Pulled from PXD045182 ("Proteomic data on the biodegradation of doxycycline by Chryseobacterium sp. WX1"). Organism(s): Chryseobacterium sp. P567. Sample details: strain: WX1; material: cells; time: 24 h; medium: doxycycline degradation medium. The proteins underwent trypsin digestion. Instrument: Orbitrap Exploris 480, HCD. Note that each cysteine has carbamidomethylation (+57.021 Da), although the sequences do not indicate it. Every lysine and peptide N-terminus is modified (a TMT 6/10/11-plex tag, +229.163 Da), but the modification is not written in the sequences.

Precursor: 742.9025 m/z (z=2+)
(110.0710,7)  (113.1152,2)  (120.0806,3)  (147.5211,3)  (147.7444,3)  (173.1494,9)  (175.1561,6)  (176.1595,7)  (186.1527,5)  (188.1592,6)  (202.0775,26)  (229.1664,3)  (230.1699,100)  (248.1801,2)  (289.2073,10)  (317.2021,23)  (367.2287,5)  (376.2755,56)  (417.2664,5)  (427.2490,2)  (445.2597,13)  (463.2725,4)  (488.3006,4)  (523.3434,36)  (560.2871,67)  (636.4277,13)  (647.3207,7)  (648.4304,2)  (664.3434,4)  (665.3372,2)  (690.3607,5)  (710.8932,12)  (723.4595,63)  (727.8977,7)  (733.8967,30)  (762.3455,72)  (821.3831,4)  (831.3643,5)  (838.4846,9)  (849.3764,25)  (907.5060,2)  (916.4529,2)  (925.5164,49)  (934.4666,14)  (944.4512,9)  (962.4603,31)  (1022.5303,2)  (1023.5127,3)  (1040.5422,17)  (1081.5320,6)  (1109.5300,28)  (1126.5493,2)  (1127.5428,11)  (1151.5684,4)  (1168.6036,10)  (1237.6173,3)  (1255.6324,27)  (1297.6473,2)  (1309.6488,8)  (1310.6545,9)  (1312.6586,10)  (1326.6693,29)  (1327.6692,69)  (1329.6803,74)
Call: SQDSDSLFK [99%]
Mods: only the fixed ones | Error: -1.3 ppm | Share of listed intensity explained: 66% | Bond coverage: 8 of 8 | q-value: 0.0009
Peaks accounted for: immonium F 120.08, cleaved tag 230.17, a1+ 289.21, b1+ 317.20, y1+ 376.28, a2+ 417.27, b2-H2O+ 427.25, b2+ 445.26, y2+ 523.34, b3+ 560.29, y3+ 636.43, b4+ 647.32, y4+ 723.46, parent-H2O++ 733.90, b5+ 762.35, a6+ 821.38, b6-H2O+ 831.36, y5+ 838.48, b6+ 849.38, y6-H2O+ 907.51, y6+ 925.52, a7+ 934.47, b7-H2O+ 944.45, b7+ 962.46, y7-H2O+ 1022.53, y7-NH3+ 1023.51, y7+ 1040.54, a8+ 1081.53, b8+ 1109.53, y8-NH3+ 1151.57, y8+ 1168.60